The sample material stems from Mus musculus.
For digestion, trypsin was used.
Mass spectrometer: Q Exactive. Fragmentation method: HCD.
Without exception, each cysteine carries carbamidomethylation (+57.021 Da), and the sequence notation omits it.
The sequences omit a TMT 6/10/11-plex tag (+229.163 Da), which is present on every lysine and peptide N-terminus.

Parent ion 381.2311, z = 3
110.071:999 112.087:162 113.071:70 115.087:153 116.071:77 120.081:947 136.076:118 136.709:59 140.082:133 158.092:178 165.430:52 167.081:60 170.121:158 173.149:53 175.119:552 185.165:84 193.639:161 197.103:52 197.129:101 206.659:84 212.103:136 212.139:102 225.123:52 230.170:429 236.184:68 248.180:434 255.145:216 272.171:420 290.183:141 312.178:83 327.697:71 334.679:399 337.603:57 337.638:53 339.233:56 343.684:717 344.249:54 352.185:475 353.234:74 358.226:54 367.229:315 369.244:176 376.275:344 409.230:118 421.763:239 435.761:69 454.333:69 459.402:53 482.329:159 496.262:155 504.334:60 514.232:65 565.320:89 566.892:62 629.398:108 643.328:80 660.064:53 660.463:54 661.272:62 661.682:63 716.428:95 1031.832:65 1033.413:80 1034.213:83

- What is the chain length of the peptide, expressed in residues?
  7 residues.

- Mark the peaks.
  175.119 -> y1 +R, 272.171 -> y2 +P, 409.230 -> y3 +H, 496.262 -> y4 +S, 643.328 -> y5 +F, 193.639 -> b1^2+ +R, 367.229 -> b4^2+ +LFS, 435.761 -> b5^2+ +H, 158.092 -> y1-NH3, 255.145 -> y2-NH3, 482.329 -> b2-NH3, 629.398 -> b3-NH3, 716.428 -> b4-NH3, 358.226 -> b4-H2O^2+, 110.071 -> imm H, 112.087 -> imm R-NH3, 120.081 -> imm F, 230.170 -> tag ion

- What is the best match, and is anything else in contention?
  #1 RLFSHPR - 99%